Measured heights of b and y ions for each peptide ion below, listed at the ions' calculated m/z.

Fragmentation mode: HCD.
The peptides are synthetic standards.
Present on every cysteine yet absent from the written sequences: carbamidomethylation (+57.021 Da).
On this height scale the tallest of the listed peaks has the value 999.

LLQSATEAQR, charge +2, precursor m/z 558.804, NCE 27
  175.119(70) <y_1>
  227.175(400) <b_2>
  302.656(30) <y_5^2+>
  303.178(60) <y_2>
  338.175(20) <y_6^2+>
  355.234(230) <b_3>
  374.215(170) <y_3>
  442.266(50) <b_4>
  445.720(490) <y_8^2+>
  502.262(130) <y_9^2+>
  503.257(160) <y_4>
  513.303(40) <b_5>
  604.305(410) <y_5>
  675.342(290) <y_6>
  762.374(999) <y_7>
  890.433(769) <y_8>
  1003.517(40) <y_9>

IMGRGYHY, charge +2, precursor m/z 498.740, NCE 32
  182.081(819) <y_1>
  245.132(50) <b_2>
  319.140(360) <y_2>
  376.677(60) <y_6^2+>
  408.203(579) <b_7^2+>
  442.198(270) <y_7^2+>
  458.254(90) <b_4>
  515.276(70) <b_5>
  539.225(50) <y_4>
  678.339(669) <b_6>
  752.347(659) <y_6>
  815.398(400) <b_7>
  883.388(999) <y_7>

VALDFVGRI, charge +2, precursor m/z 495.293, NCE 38
  132.102(30) <y_1>
  171.113(500) <b_2>
  284.197(20) <b_3>
  288.203(20) <y_2>
  345.224(220) <y_3>
  399.224(20) <b_4>
  444.293(260) <y_4>
  591.361(739) <y_5>
  706.388(999) <y_6>
  819.472(649) <y_7>
  890.509(380) <y_8>

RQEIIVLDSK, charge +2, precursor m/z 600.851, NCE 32
  147.113(220) <y_1>
  234.145(999) <y_2>
  285.167(10) <b_2>
  320.692(40) <b_5^2+>
  349.172(240) <y_3>
  370.227(50) <b_6^2+>
  414.210(70) <b_3>
  426.769(10) <b_7^2+>
  462.256(140) <y_4>
  527.294(120) <b_4>
  561.324(80) <y_5>
  640.378(360) <b_5>
  674.408(20) <y_6>
  739.446(420) <b_6>
  787.492(10) <y_7>
  852.530(220) <b_7>
  967.557(879) <b_8>
  1054.589(120) <b_9>

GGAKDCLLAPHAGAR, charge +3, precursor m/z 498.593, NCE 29
  175.119(60) <y_1>
  186.087(40) <b_3>
  256.140(280) <y_5^2+>
  295.124(20) <b_6^2+>
  303.178(100) <y_3>
  304.667(799) <y_6^2+>
  340.185(140) <y_7^2+>
  351.666(60) <b_7^2+>
  374.215(290) <y_4>
  396.727(30) <y_8^2+>
  408.208(70) <b_8^2+>
  492.253(30) <b_10^2+>
  511.274(230) <y_5>
  533.285(60) <y_10^2+>
  560.782(50) <b_11^2+>
  589.240(170) <b_6>
  590.798(100) <y_11^2+>
  608.326(999) <y_6>
  654.846(100) <y_12^2+>
  679.363(300) <y_7>
  702.324(529) <b_7>
  792.448(90) <y_8>
  815.408(210) <b_8>
  886.445(270) <b_9>

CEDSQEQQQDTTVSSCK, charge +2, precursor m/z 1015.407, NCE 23
  147.113(20) <y_1>
  290.081(70) <b_2>
  307.143(120) <y_2>
  394.175(220) <y_3>
  405.107(170) <b_3>
  481.208(999) <y_4>
  492.139(80) <b_4>
  580.276(160) <y_5>
  620.198(170) <b_5>
  681.324(160) <y_6>
  749.241(190) <b_6>
  769.841(10) <y_13^2+>
  782.371(140) <y_7>
  813.357(80) <y_14^2+>
  870.871(100) <y_15^2+>
  877.299(220) <b_7>
  897.398(220) <y_8>
  1005.358(160) <b_8>
  1025.457(290) <y_9>
  1133.416(120) <b_9>
  1153.515(300) <y_10>
  1248.443(100) <b_10>
  1281.574(270) <y_11>
  1349.491(80) <b_11>
  1410.617(260) <y_12>
  1450.539(50) <b_12>
  1538.675(70) <y_13>
  1549.607(230) <b_13>
  1625.707(80) <y_14>
  1636.639(80) <b_14>
  1740.734(50) <y_15>